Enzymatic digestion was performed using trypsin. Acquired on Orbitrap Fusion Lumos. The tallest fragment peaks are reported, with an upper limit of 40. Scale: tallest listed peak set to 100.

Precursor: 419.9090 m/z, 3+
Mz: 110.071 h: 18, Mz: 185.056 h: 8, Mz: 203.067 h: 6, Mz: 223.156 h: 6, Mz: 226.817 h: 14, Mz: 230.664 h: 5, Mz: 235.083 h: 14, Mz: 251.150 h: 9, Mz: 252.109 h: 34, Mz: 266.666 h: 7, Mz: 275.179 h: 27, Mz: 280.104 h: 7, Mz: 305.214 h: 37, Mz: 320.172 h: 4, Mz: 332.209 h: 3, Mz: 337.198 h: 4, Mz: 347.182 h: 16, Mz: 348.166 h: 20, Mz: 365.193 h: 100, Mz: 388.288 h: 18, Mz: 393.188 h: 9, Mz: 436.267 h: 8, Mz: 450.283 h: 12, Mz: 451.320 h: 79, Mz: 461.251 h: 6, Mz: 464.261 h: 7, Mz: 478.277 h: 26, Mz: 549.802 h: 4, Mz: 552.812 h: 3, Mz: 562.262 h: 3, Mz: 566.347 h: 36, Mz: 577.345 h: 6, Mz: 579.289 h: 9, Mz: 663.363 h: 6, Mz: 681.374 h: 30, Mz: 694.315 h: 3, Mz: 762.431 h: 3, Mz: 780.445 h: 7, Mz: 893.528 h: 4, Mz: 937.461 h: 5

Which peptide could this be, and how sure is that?
LNHLVDDK[TMTpro]
Reliability: 0.99
Other possibilities: none

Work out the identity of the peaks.
b3 365.193
y1 451.320
tag ion 305.214
y2 566.347
internal NH 252.109
y3 681.374
b4 478.277
b3-NH3 348.166
immonium H 110.071
b3-H2O 347.182
a4 450.283
internal HL 251.150
internal NHLV 464.261
y4 780.445
b5 577.345
y3-H2O 663.363
internal HL-CO 223.156
b4-NH3 461.251
y5 893.528
a3 337.198
y4-H2O 762.431

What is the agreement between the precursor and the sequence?
Error in ppm: +0.2 (calculated m/z 419.9089).

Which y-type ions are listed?
y1, y2, y3, y4 and y5.

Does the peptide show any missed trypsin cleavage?
The peptide contains none.